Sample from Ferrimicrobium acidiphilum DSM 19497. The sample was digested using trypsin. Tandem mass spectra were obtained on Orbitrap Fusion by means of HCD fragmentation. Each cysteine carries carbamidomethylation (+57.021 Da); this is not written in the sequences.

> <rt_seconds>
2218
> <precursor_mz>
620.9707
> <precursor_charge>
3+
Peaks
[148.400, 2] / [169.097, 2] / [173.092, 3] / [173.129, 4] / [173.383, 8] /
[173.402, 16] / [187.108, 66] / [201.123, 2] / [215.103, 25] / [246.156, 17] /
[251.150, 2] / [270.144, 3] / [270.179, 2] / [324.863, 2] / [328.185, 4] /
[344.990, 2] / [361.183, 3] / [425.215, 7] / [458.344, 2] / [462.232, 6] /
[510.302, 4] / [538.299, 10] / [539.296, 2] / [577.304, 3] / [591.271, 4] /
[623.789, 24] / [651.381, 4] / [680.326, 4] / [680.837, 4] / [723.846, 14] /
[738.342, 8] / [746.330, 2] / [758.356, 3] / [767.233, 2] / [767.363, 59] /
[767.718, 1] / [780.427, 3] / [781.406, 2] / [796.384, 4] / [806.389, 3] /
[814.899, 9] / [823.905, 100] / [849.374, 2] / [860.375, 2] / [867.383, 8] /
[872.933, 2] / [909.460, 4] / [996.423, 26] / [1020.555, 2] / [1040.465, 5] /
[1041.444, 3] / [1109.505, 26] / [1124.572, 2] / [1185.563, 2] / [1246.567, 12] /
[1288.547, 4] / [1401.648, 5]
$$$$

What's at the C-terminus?
Arginine (R).

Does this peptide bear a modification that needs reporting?
None.

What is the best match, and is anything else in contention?
DVLSSIHIEEFETDAR
Match confidence: very high, 99%

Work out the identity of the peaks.
823.905 [y(14)^2+] | 187.108 [a(2)] | 767.363 [y(13)^2+] | 1109.505 [y(9)] | 996.423 [y(8)] | 215.103 [b(2)] | 623.789 [y(10)^2+] | 246.156 [y(2)] | 723.846 [y(12)^2+] | 1246.567 [y(10)] | 814.899 [y(14)-H2O^2+] | 738.342 [y(6)] | 867.383 [y(7)] | 425.215 [internal-SSIH] | 462.232 [y(4)] | 328.185 [b(3)] | 680.326 [y(11)^2+] | 173.129 [internal-LS-CO] | 591.271 [y(5)] | 758.356 [y(13)-H2O^2+] | 361.183 [y(3)] | 251.150 [internal-IH] | 201.123 [internal-LS] | 849.374 [y(7)-H2O]

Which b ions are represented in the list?
b2 and b3.

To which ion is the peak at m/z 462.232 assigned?
That peak, m/z 462.232, is y(4): the last 4 residues (TDAR), charge 1+.

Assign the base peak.
That's y(14)^2+ at m/z 823.905, in other words the last 14 residues (LSSIHIEEFETDAR), charge 2+.

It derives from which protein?
DNA-directed RNA polymerase subunit beta (rpoB, A0A0D8FWV3), residues 736 to 751.